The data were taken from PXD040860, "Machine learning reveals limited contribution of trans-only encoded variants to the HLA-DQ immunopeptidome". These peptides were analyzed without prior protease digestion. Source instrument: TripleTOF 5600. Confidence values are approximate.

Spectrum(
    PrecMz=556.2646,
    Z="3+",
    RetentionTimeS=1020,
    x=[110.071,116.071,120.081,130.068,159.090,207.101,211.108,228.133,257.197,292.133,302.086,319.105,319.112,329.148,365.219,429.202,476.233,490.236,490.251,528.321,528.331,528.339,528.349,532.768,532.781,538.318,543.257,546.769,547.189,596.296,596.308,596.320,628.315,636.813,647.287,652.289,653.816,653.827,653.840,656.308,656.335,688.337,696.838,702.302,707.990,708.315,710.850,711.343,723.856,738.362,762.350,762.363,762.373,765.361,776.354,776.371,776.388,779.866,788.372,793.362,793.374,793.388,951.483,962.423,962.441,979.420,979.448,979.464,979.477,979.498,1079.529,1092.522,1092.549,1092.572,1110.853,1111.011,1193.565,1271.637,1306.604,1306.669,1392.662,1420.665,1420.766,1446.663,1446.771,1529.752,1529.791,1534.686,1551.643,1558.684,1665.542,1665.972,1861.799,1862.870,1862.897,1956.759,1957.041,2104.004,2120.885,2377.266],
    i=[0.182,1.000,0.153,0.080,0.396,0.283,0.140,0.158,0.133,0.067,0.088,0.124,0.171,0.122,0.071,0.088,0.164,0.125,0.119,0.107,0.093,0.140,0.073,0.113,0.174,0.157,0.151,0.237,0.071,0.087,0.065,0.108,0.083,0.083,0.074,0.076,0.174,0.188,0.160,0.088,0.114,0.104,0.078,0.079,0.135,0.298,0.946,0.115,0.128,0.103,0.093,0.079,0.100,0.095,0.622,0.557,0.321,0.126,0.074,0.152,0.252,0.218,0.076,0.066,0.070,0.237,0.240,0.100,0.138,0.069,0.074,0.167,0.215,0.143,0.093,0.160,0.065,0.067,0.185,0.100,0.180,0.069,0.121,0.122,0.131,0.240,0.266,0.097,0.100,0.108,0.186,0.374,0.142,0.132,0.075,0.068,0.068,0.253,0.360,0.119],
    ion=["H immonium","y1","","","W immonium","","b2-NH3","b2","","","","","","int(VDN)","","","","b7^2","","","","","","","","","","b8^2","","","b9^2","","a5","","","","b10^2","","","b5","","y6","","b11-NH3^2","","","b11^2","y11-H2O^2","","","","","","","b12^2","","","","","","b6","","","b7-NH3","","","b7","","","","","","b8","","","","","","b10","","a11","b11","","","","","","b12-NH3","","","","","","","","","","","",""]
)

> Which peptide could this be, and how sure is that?
1. LNYQHHWIVDNMP | near certain

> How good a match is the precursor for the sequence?
The m/z should be 556.2647 in theory, so the error is -0.1 ppm.